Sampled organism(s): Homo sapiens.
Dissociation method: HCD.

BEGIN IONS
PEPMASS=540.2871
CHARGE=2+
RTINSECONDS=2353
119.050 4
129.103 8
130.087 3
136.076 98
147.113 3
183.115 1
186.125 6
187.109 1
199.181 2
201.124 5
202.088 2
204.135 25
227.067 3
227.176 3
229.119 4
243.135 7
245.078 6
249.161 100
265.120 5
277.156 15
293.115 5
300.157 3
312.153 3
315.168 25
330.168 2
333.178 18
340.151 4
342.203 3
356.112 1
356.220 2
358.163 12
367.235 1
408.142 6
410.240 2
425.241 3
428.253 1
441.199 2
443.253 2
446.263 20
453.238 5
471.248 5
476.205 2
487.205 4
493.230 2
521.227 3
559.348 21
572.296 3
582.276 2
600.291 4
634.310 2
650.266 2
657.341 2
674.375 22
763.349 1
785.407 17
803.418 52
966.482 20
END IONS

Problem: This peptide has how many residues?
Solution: A total of 9 residues.

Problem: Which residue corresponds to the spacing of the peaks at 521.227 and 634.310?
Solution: Measured gap 113.083 versus residue mass 113.084: a match to leucine or isoleucine (L/I).

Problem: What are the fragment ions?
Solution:
147.11  y1 +K
204.14  y2 +G
333.18  y3 +E
446.26  y4 +L
559.35  y5 +I
674.38  y6 +D
803.42  y7 +E
966.48  y8 +Y
277.16  b2 +LY
521.23  b4 +ED
634.31  b5 +I
129.10  y1-H2O
130.09  y1-NH3
186.13  y2-H2O
187.11  y2-NH3
315.17  y3-H2O
428.25  y4-H2O
785.41  y7-H2O
249.16  a2
493.23  a4
199.18  internal IL-CO
201.12  internal DI-CO
227.07  internal ED-H2O
227.18  internal IL
229.12  internal DI
243.14  internal LE
245.08  internal ED
265.12  internal YE-CO
293.12  internal YE
300.16  internal LEG
340.15  internal EDI-H2O
342.20  internal DIL
356.22  internal ILE
358.16  internal EDI
408.14  internal YED
471.25  internal EDIL
136.08  immonium Y

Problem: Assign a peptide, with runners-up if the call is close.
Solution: LYEDILEGK 0.99

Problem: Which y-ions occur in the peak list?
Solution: y1, y2, y3, y4, y5, y6, y7 and y8.